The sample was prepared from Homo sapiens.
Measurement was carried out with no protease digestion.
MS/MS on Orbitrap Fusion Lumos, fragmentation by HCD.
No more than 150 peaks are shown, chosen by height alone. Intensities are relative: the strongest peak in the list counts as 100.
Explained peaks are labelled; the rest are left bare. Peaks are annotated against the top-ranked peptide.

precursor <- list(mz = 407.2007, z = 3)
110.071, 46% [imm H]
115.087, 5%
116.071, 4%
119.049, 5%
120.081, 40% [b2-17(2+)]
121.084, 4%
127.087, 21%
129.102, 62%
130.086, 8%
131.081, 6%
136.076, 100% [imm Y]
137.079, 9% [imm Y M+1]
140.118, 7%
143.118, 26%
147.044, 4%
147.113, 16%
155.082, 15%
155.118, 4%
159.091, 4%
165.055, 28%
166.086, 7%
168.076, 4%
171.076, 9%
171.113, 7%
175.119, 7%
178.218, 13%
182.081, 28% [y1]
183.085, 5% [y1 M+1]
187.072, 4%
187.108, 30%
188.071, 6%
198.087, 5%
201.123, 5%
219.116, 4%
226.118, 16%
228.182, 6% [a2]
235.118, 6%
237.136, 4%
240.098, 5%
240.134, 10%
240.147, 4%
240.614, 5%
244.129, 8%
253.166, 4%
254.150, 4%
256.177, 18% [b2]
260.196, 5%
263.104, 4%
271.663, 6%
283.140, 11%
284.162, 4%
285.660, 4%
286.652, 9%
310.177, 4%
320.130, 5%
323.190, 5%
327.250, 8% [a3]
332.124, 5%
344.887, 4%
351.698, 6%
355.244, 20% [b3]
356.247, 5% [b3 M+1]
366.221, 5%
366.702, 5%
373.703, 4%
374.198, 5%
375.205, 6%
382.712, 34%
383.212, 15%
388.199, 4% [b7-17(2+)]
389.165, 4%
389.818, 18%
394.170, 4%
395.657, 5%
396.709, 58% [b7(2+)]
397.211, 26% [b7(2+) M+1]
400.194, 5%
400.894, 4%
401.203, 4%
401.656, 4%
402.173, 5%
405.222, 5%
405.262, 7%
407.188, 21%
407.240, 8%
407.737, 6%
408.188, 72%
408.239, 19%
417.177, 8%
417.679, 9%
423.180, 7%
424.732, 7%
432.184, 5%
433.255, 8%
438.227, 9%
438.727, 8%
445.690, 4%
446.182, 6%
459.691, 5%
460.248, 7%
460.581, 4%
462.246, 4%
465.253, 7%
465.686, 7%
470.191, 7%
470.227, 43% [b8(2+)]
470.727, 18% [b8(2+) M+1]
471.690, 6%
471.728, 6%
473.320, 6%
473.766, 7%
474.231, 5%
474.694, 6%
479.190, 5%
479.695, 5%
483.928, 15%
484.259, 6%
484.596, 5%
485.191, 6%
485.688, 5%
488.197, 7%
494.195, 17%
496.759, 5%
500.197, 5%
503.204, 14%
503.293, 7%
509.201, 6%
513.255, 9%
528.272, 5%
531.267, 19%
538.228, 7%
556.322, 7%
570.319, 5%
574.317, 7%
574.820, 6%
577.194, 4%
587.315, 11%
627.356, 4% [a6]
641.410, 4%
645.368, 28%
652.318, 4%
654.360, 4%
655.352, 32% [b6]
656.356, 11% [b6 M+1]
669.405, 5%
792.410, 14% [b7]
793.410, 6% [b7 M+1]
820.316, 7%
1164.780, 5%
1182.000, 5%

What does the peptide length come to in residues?
10 amino acid residues.

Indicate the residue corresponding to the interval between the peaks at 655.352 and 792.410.
The gap comes to 137.058. The residue that fits is histidine (H), residue mass 137.059.

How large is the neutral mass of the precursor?
In daltons, 1218.580, from (m/z − 1.00728) × 3.

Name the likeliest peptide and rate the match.
RVVEGNHM(ox)VY [firm, 99%]

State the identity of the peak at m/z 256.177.
m/z 256.177 is labelled b2, which refers to the first 2 residues (RV), charge 1+.

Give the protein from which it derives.
Cytohesin-2 (CYTH2, Q99418), residues 345 to 354.